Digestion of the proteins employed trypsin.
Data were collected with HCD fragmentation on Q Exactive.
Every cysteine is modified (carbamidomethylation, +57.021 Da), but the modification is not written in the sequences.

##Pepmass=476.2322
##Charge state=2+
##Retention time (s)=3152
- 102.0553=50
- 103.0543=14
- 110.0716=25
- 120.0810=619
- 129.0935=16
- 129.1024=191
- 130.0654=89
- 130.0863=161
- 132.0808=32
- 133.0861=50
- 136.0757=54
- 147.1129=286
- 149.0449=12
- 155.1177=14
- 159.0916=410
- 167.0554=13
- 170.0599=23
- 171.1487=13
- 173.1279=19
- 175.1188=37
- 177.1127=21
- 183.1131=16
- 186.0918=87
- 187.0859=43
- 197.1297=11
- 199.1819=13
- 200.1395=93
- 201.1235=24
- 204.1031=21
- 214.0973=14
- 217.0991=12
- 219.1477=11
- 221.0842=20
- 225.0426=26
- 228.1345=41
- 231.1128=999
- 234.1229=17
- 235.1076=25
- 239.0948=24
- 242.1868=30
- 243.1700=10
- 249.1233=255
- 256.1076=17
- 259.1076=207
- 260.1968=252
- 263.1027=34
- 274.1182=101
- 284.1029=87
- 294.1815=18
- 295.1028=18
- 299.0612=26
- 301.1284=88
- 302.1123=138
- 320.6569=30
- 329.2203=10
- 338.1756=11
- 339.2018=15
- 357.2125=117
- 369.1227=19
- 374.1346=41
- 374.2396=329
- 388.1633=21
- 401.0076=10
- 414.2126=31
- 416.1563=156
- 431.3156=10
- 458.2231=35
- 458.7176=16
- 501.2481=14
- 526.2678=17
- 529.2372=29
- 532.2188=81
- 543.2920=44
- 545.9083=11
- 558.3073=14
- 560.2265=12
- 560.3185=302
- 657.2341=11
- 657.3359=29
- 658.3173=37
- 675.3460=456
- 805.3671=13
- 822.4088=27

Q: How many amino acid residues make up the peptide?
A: Residue count: 7.

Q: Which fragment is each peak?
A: y(1) +K 147.1129; y(2) +L 260.1968; y(3) +N 374.2396; y(4) +W 560.3185; y(5) +D 675.3460; y(5)++ 338.1756; y(6) +F 822.4088; y(1)-H2O 129.1024; y(1)-NH3 130.0863; y(2)-H2O 242.1868; y(2)-NH3 243.1700; y(3)-NH3 357.2125; y(4)-NH3 543.2920; y(5)-H2O 657.3359; y(5)-NH3 658.3173; b(2)-H2O 259.1076; b(3)-H2O 374.1346; a(1) 102.0553; a(2) 249.1233; internal-NL-CO 200.1395; internal-NL 228.1345; internal-FD-CO 235.1076; internal-FD 263.1027; internal-DW-CO 274.1182; internal-WN 301.1284; internal-DW 302.1123; internal-WNL 414.2126; internal-DWN 416.1563; internal-DWNL 529.2372; Imm-F 120.0810; Imm-W 159.0916

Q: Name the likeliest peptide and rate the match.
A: EFDWNLK (0.99)

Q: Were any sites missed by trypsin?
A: Missed sites: 0.

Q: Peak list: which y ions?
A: y1, y2, y3, y4, y5 and y6.

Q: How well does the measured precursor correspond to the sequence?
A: The computed m/z is 476.2322; the error is therefore +0.1 ppm.

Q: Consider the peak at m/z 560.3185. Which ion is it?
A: The ion y(4) accounts for m/z 560.3185: the last 4 residues (WNLK), charge 1+.